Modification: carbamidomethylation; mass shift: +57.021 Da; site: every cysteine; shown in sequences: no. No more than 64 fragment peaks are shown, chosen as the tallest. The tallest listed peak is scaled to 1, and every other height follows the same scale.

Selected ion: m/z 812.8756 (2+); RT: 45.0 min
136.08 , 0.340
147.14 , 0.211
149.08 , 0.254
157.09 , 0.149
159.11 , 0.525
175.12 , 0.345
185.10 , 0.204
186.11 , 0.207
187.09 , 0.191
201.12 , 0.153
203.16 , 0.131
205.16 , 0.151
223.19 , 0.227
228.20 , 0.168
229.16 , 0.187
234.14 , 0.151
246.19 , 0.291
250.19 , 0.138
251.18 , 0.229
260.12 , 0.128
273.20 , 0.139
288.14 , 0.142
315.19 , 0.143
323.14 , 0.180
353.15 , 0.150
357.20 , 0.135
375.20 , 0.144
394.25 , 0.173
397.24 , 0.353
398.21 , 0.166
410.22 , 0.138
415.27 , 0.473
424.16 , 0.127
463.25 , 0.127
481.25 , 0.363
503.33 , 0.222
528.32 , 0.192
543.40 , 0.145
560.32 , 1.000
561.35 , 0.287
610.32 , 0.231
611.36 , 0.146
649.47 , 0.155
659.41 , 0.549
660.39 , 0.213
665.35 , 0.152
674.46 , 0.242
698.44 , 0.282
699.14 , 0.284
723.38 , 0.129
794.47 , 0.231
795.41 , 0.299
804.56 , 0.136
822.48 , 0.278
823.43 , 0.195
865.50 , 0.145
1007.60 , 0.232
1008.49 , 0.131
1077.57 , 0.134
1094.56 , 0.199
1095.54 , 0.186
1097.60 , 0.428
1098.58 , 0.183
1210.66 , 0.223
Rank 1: NYHLSTWIESCSK (0.99)
Chemical formula: C71H105N19O23S
Monoisotopic mass: 1623.7351 Da
Mass error: +0.9 ppm
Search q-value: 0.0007
Observed mass: 1623.737 Da
Marked peaks: 136.08 imm Y, 147.14 y1, 159.11 imm W, 234.14 y2, 250.19 a2, 260.12 b2-H2O, 394.25 y3, 397.24 b3-H2O, 415.27 b3, 463.25 y4-H2O, 481.25 y4, 528.32 b4, 610.32 y5, 674.46 y11++, 698.44 b6-H2O, 723.38 y6, 1097.60 y9, 1098.58 y9 isotope, 1210.66 y10

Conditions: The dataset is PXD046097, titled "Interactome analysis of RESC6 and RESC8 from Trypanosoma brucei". Sample source (organism): Trypanosoma brucei. Experimental condition: strain: procyclic form 29-13; material: mitochondrial extract; extract: streptavidin pulldown of biotinylated proteins; genotype: RESC6-TurboID, RESC14 RNAi. The digest was prepared with trypsin. Instrument = Orbitrap Fusion Lumos; fragmentation = HCD. Fragment masses are of low resolution, good to about 0.5 m/z.